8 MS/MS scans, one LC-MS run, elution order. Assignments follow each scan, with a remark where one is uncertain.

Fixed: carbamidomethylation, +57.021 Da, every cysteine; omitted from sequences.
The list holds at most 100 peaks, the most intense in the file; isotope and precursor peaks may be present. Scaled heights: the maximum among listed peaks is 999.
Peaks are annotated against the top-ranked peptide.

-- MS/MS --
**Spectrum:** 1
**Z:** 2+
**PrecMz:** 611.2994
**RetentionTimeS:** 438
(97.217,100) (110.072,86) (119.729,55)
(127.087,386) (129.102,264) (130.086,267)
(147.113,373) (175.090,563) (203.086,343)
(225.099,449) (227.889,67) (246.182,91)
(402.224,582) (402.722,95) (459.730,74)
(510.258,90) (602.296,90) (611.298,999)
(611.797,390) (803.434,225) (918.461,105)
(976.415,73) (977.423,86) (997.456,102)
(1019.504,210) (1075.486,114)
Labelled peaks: 147.113 = y1, 246.182 = y2, 803.434 = y7, 402.224 = y7(2+), 918.461 = y8, 459.730 = y8(2+), 1019.504 = y9, 510.258 = y9(2+), 203.086 = b2, 976.415 = b9, 1075.486 = b10, 129.102 = y1-H2O, 130.086 = y1-NH3, 175.090 = a2, 602.296 = p-H2O(2+), 611.298 = p(2+), 402.722 = y7(2+)+i, 611.797 = p(2+)+i, 977.423 = b9+i
Proposed sequence: AMTN(+0.98)SRGEQVK, firm, 99%
Modified residues: deamidation on N4
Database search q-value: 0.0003
Organism: Myxococcus xanthus
Measured neutral mass: 1220.584 Da

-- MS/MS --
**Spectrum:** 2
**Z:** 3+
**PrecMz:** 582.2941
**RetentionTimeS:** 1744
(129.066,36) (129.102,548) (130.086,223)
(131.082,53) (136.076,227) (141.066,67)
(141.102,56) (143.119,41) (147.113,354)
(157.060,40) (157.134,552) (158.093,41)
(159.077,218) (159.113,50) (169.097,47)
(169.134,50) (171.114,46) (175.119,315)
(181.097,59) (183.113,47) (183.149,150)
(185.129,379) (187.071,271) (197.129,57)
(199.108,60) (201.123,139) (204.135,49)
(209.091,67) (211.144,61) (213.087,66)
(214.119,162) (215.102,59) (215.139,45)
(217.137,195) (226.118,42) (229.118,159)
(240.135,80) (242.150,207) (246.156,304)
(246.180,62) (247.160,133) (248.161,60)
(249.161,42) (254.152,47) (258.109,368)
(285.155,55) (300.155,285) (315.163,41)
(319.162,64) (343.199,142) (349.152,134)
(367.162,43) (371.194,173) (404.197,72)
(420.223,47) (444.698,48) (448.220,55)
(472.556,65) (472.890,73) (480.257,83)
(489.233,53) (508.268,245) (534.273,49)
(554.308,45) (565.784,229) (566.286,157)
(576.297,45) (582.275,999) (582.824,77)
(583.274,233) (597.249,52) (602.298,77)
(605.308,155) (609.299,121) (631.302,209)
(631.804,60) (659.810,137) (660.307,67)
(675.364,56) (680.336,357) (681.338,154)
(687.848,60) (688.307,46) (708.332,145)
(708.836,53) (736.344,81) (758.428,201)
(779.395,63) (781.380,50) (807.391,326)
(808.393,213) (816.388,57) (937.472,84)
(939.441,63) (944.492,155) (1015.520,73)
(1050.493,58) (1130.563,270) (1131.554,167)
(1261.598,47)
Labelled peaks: 147.113 = y1, 246.180 = y2, 159.113 = y3(2+), 758.428 = y7, 944.492 = y9, 1015.520 = y10, 508.268 = y10(2+), 1130.563 = y11, 565.784 = y11(2+), 1261.598 = y12, 631.302 = y12(2+), 687.848 = y13(2+), 816.388 = y16(2+), 185.129 = b2, 242.150 = b3, 371.194 = b4, 129.102 = y1-H2O, 130.086 = y1-NH3, 807.391 = y16-H2O(2+), 157.134 = a2, 343.199 = a4, 576.297 = p-H2O(3+), 258.109 = internal AGE, 285.155 = internal NAV, 300.155 = internal GEI, 566.286 = y11(2+)+i, 631.804 = y12(2+)+i
Proposed sequence: LAGEIMDAAN(+0.98)NRGNAVK, good, 95%
Modified residues: deamidation on N10
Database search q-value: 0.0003
Organism: Myxococcus xanthus
Measured neutral mass: 1743.860 Da

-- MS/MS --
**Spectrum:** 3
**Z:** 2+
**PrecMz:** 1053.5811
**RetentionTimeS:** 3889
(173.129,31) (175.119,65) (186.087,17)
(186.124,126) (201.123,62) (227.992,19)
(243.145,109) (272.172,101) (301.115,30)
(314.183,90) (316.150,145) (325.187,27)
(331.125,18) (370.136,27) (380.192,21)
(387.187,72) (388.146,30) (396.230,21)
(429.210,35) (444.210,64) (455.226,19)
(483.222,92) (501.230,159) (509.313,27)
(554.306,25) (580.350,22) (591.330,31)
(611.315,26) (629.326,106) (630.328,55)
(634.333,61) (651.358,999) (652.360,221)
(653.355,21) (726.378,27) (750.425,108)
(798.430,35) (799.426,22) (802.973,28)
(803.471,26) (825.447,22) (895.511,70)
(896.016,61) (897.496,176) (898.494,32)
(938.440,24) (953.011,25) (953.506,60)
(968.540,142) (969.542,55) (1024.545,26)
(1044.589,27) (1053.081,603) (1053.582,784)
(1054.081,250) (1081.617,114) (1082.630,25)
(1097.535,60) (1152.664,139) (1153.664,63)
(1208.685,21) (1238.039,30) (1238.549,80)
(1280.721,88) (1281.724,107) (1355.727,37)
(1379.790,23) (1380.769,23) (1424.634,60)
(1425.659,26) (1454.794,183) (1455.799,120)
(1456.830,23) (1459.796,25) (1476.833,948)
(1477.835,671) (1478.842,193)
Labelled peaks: 175.119 = y1, 272.172 = y2, 554.306 = y5, 651.358 = y6, 750.425 = y7, 897.496 = y8, 968.540 = y9, 1081.617 = y10, 1152.664 = y11, 1280.721 = y12, 1379.790 = y13, 1476.833 = y14, 802.973 = y15(2+), 895.511 = y18(2+), 201.123 = b2, 316.150 = b3, 387.187 = b4, 444.210 = b5, 501.230 = b6, 629.326 = b7, 726.378 = b8, 825.447 = b9, 953.506 = b10, 1024.545 = b11, 1355.727 = b14, 1454.794 = b15, 634.333 = y6-NH3, 1459.796 = y14-NH3, 483.222 = b6-H2O, 611.315 = b7-H2O, 173.129 = a2, 1053.081 = p(2+), 186.087 = internal AN, 186.124 = internal GK, 243.145 = internal GGK, 301.115 = internal DAGG, 314.183 = internal AGGK, 325.187 = internal PVQ, 380.192 = internal PPAN, 509.313 = internal PVQAL, 580.350 = internal PVQALA, 630.328 = b7+i, 652.360 = y6+i, 803.471 = y15(2+)+i, 896.016 = y18(2+)+i, 898.494 = y8+i, 969.542 = y9+i, 1053.582 = p(2+)+i, 1054.081 = p(2+)+2i, 1082.630 = y10+i, 1153.664 = y11+i, 1281.724 = y12+i, 1455.799 = b15+i, 1477.835 = y14+i, 1478.842 = y14+2i
Proposed sequence: SLDAGGKPVQALAFVPPANPR via the M+1 peak, firm, 99%
Modified residues: none
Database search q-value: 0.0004
Organism: Myxococcus xanthus
Measured neutral mass: 2105.148 Da (M+1 peak)

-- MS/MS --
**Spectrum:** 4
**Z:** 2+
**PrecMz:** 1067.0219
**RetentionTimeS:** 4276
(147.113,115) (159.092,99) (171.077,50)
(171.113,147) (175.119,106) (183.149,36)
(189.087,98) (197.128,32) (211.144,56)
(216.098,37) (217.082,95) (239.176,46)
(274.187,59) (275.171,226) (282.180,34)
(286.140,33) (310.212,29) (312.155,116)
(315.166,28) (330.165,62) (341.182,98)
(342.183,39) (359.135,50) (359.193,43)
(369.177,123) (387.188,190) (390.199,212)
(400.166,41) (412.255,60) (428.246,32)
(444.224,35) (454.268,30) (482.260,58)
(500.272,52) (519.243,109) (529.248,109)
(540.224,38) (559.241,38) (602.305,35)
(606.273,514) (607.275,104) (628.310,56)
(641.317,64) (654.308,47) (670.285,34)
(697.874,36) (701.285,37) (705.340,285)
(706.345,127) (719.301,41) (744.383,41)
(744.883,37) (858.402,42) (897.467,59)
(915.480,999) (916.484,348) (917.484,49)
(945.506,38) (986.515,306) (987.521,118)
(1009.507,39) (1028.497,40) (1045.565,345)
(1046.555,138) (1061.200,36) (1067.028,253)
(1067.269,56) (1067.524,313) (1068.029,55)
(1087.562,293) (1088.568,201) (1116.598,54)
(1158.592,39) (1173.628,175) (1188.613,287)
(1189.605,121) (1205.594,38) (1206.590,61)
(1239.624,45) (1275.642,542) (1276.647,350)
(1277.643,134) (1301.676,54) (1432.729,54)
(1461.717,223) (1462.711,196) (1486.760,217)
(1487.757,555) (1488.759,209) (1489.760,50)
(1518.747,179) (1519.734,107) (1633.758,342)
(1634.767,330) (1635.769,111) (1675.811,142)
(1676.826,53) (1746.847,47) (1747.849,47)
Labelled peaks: 147.113 = y1, 275.171 = y2, 519.243 = y4, 606.273 = y5, 387.188 = y3-NH3, 607.275 = y5+i
Proposed sequence: AFMQARGINPDEPVSDEQK via the M+1 peak, speculative, 30% / DELMLQVRGEGGSRSQQSR, speculative, 10%
Measured neutral mass: 2132.029 Da (M+1 peak)

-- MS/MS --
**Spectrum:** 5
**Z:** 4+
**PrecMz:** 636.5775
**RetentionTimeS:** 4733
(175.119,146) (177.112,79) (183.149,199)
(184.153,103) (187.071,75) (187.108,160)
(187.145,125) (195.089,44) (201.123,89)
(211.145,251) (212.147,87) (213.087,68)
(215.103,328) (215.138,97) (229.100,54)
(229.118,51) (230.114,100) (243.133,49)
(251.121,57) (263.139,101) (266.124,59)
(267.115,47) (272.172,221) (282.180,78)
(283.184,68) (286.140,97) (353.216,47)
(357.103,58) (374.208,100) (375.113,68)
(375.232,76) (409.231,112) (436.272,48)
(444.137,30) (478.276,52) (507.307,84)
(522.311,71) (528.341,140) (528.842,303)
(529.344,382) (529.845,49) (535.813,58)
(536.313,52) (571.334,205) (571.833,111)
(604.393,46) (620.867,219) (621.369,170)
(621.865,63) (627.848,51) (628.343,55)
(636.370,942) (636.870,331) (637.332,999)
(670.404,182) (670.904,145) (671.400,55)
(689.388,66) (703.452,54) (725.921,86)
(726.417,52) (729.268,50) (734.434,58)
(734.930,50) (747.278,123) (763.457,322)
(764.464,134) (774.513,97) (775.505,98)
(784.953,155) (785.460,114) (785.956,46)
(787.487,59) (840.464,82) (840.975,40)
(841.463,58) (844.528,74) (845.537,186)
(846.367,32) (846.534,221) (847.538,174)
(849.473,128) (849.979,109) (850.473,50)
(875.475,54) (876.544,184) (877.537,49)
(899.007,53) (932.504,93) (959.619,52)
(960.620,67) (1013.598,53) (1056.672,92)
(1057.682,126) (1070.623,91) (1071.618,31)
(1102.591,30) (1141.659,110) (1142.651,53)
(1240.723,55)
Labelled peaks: 175.119 = y1, 272.172 = y2, 409.231 = y3, 522.311 = y4, 763.457 = y7, 876.544 = y8, 1013.598 = y9, 507.307 = y9(2+), 1070.623 = y10, 535.813 = y10(2+), 1141.659 = y11, 571.334 = y11(2+), 1240.723 = y12, 620.867 = y12(2+), 670.404 = y13(2+), 734.434 = y14(2+), 784.953 = y15(2+), 849.473 = y16(2+), 899.007 = y17(2+), 215.103 = b2, 286.140 = b3, 747.278 = b8, 725.921 = y14-NH3(2+), 840.464 = y16-H2O(2+), 729.268 = b8-H2O, 187.108 = a2, 187.071 = internal DA, 195.089 = internal GH, 201.123 = internal VE-CO, 229.118 = internal VE, 230.114 = internal TQ, 266.124 = internal AGH, 375.113 = internal N(+0.98)GSD, 536.313 = y10(2+)+i, 571.833 = y11(2+)+i, 621.369 = y12(2+)+i, 621.865 = y12(2+)+2i, 670.904 = y13(2+)+i, 671.400 = y13(2+)+2i, 726.417 = y14-NH3(2+)+i, 734.930 = y14(2+)+i, 764.464 = y7+i, 785.460 = y15(2+)+i, 785.956 = y15(2+)+2i, 849.979 = y16(2+)+i, 1071.618 = y10+i
Proposed sequence: VDASN(+0.98)GSDVETQVVAGHLGALLHPR, good, 90%
Modified residues: deamidation on N5
Organism: Myxococcus xanthus
Measured neutral mass: 2542.281 Da

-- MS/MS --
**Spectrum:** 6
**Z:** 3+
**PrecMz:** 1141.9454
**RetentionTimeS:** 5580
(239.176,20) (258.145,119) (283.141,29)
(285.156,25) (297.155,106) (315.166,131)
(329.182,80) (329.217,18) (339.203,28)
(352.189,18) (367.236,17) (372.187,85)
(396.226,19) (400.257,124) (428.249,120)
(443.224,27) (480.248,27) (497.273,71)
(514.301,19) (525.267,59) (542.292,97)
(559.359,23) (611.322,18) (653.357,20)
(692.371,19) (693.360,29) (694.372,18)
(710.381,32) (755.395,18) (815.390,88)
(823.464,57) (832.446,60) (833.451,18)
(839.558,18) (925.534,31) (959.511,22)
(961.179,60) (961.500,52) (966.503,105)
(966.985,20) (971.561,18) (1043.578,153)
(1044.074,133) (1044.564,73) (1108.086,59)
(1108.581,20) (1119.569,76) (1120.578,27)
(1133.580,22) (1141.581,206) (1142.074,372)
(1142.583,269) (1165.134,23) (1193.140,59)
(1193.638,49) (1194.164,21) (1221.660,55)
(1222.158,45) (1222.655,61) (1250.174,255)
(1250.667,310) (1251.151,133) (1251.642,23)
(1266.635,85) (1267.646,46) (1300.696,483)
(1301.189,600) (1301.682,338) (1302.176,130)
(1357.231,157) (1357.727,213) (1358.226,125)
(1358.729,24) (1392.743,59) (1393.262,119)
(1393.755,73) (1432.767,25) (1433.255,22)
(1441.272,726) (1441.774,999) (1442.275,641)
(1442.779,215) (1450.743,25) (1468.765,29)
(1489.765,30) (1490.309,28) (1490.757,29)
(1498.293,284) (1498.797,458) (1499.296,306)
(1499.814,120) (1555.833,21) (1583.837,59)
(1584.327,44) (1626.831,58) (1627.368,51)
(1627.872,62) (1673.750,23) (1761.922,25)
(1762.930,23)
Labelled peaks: 559.359 = y5, 832.446 = y8, 961.500 = y9, 1119.569 = y11, 1266.635 = y12, 1761.922 = y17, 959.511 = y18(2+), 1043.578 = y20(2+), 1108.086 = y21(2+), 1193.140 = y23(2+), 1221.660 = y24(2+), 1250.174 = y25(2+), 1300.696 = y26(2+), 1357.231 = y27(2+), 1392.743 = y28(2+), 1441.272 = y29(2+), 1498.293 = y30(2+), 1626.831 = y33(2+), 258.145 = b3, 315.166 = b4, 428.249 = b5, 542.292 = b6, 710.381 = b8, 823.464 = b9, 1432.767 = b30(2+), 1489.765 = y30-NH3(2+), 297.155 = b4-H2O, 525.267 = b6-NH3, 692.371 = b8-H2O, 693.360 = b8-NH3, 400.257 = a5, 514.301 = a6, 283.141 = internal NPA, 285.156 = internal GIN, 329.182 = internal ITGG, 372.187 = internal SGIN, 396.226 = internal INPA, 497.273 = internal PAITGG, 833.451 = y8+i, 1044.074 = y20(2+)+i, 1108.581 = y21(2+)+i, 1120.578 = y11+i, 1193.638 = y23(2+)+i, 1222.158 = y24(2+)+i, 1222.655 = y24(2+)+2i, 1250.667 = y25(2+)+i, 1267.646 = y12+i, 1301.189 = y26(2+)+i, 1301.682 = y26(2+)+2i, 1302.176 = y26(2+)+3i, 1357.727 = y27(2+)+i, 1358.226 = y27(2+)+2i, 1358.729 = y27(2+)+3i, 1441.774 = y29(2+)+i, 1442.275 = y29(2+)+2i, 1442.779 = y29(2+)+3i, 1498.797 = y30(2+)+i, 1499.296 = y30(2+)+2i, 1762.930 = y17+i
Proposed sequence: AVSGINPAITGGGLEPARPATLLFGTEGSEATLVR via the M+1 peak, good, 90%
Modified residues: none
Organism: Myxococcus xanthus
Measured neutral mass: 3422.814 Da (M+1 peak)

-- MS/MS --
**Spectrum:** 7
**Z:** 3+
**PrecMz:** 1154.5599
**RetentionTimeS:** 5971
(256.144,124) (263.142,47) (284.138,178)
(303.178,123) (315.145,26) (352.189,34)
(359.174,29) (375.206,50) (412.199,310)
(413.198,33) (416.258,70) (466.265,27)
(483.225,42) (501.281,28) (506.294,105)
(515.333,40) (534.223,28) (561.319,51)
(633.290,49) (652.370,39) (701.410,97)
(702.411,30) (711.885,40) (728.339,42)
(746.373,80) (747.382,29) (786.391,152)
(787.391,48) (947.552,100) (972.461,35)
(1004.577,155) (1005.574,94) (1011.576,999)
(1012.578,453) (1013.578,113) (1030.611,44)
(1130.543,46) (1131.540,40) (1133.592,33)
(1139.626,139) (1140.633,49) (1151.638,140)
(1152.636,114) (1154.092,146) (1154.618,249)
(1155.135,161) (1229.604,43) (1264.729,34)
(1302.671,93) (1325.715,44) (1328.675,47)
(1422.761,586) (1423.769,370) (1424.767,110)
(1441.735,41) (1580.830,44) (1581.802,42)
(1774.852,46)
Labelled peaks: 303.178 = y3, 416.258 = y4, 515.333 = y5, 701.410 = y6, 1011.576 = y10, 506.294 = y10(2+), 1139.626 = y11, 1325.715 = y12, 1422.761 = y13, 711.885 = y13(2+), 1580.830 = y15, 256.144 = internal PW-CO, 284.138 = internal PW, 315.145 = internal QW, 412.199 = internal PWQ, 413.198 = internal PWQ+i, 702.411 = y6+i, 1012.578 = y10+i, 1013.578 = y10+2i, 1140.633 = y11+i, 1423.769 = y13+i, 1424.767 = y13+2i
Proposed sequence: GTLSSANNYTVENQWGGTSAPWQPGGVWVLGAR via the M+1 peak, tentative, 55% / GTLSSAN(+0.98)NYTVENQWGGTSAPWQPGGVWVLGAR, speculative, 10% / GTLSSANNYTVEN(+0.98)QWGGTSAPWQPGGVWVLGAR, speculative, 10% / GTLSSANN(+0.98)YTVENQWGGTSAPWQPGGVWVLGAR, speculative, 10%
Organism: Myxococcus xanthus
Measured neutral mass: 3460.658 Da (M+1 peak)

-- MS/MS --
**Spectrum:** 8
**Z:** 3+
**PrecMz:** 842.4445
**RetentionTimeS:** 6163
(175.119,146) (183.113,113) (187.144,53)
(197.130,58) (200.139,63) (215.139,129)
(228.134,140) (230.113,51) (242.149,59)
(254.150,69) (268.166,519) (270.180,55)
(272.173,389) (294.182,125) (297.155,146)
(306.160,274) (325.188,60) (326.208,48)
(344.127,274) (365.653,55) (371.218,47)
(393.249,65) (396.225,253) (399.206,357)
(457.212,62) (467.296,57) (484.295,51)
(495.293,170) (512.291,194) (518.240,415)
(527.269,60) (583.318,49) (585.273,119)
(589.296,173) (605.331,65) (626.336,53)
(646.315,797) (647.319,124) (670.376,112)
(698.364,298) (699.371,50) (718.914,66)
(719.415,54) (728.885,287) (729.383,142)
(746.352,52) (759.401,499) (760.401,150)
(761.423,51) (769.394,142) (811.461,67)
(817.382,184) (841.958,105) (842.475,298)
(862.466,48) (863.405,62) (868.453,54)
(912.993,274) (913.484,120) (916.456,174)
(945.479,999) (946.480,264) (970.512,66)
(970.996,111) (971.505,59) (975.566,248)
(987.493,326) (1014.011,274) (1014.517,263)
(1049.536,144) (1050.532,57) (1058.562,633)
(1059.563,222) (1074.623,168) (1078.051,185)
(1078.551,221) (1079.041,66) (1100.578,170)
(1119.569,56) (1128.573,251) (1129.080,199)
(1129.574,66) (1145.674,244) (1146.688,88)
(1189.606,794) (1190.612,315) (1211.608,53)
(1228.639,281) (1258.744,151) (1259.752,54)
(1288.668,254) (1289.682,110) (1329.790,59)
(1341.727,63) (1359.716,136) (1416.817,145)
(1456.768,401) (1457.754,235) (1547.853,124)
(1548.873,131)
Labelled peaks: 294.182 = y2, 393.249 = y3, 197.130 = y3(2+), 605.331 = y5, 761.423 = y6, 862.466 = y7, 975.566 = y8, 1074.623 = y9, 1145.674 = y10, 1258.744 = y11, 1329.790 = y12, 1416.817 = y13, 1547.853 = y14, 912.993 = y17(2+), 970.512 = y18(2+), 1014.011 = y19(2+), 1049.536 = y20(2+), 1078.051 = y21(2+), 1128.573 = y22(2+), 270.180 = b3, 1119.569 = y22-H2O(2+), 1014.517 = y19(2+)+i, 1078.551 = y21(2+)+i, 1129.080 = y22(2+)+i, 1129.574 = y22(2+)+2i, 1259.752 = y11+i
Proposed sequence: VGITGASN(+0.98)GGYMSALAVLTRPDVFK, firm, 98%
Modified residues: deamidation on N8
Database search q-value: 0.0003
Organism: Myxococcus xanthus
Measured neutral mass: 2524.312 Da

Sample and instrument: This one is from Myxococcus xanthus DK 1622. Experimental condition: strain: DK1622 derivative. Digestion: trypsin. The instrument used was Q Exactive.